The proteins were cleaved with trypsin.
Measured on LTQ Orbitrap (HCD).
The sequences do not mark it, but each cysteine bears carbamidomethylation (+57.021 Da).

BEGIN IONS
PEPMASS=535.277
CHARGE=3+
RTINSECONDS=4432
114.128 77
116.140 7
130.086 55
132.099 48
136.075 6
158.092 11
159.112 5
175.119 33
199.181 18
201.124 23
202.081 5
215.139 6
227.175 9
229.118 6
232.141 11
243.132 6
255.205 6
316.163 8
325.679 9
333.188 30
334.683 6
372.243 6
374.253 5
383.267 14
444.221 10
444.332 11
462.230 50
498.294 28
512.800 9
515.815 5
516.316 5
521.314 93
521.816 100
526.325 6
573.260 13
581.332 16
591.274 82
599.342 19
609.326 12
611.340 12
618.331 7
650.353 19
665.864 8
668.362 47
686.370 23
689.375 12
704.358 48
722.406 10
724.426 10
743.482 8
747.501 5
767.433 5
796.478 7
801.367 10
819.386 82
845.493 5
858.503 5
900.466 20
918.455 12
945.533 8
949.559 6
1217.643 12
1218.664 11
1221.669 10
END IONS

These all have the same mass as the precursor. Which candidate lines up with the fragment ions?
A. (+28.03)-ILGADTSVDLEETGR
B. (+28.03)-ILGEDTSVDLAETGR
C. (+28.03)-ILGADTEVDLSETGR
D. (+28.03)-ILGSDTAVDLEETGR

Answer A: (+28.03)-ILGADTSVDLEETGR. Matched ions (b and y): 14 for A, 5 for B, 8 for C and 11 for D.

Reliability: 90%
Peak assignments:
mz,ion
819.386,y7
591.274,y5
114.128,a1
462.230,y4
704.358,y6
668.362,b7-H2O
175.119,y1
333.188,y3
498.294,b5
201.124,int(DL-CO)
686.370,b7
900.466,b9
599.342,b6
581.332,b6-H2O
383.267,b4
573.260,y5-H2O
918.455,y8
232.141,y2
158.092,y1-NH3
444.221,y4-H2O
801.367,y7-H2O
316.163,y3-NH3
255.205,b2
229.118,int(DL)
243.132,int(LE)
215.139,int(LE-CO)
767.433,b8-H2O